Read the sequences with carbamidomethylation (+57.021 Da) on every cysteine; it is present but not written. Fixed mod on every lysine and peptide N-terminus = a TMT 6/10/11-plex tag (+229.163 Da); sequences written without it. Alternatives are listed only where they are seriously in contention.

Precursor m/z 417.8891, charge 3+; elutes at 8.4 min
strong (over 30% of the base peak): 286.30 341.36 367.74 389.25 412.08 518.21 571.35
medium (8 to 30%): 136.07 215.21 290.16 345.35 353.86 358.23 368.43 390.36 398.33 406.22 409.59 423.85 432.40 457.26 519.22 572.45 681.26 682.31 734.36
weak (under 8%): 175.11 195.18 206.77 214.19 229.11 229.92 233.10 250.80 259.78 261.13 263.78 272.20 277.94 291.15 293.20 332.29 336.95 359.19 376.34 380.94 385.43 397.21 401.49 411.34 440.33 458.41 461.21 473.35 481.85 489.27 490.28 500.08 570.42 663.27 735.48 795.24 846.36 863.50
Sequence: QVNYEVDR
Posterior probability: 0.99
Alternatives: n/a
Modifications: only the fixed ones | Calculated monoisotopic mass: 1250.6458 Da | Mass error: -0.3 ppm | Share of listed intensity explained: 74% | Bonds covered: 7 of 7 | Protein: Acetyl-CoA carboxylase 1 (ACACA, Q13085) | Residues: 1339-1346
Ion assignments: 136.07 [imm(Y)], 175.11 [y1], 259.78 [y4++], 272.20 [y2-H2O], 286.30 [b3++], 290.16 [y2], 341.36 [y5++], 358.23 [b1], 359.19 [b1 13C], 367.74 [b4++], 389.25 [y3], 390.36 [y3 13C], 398.33 [y6++], 412.08 [prec-H2O+++], 432.40 [b5++], 457.26 [b2], 458.41 [b2 13C], 481.85 [b6++], 518.21 [y4], 519.22 [y4 13C], 571.35 [b3], 572.45 [b3 13C], 663.27 [y5-H2O], 681.26 [y5], 682.31 [y5 13C], 734.36 [b4], 735.48 [b4 13C], 846.36 [b5-NH3], 863.50 [b5]

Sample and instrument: Source organism: Homo sapiens. Conditions of this sample: material: cells (streptavidin-enriched proximity-labeled proteins); genotype: doxycycline-inducible AT1R-APEX overexpression; extract: biotin-streptavidin enrichment; method: TMT multiplexed labeling, Orbitrap. Proteins were cut into peptides with trypsin. How were the ions fragmented? By CID. Low-resolution MS/MS; allow 0.5 m/z on fragment masses.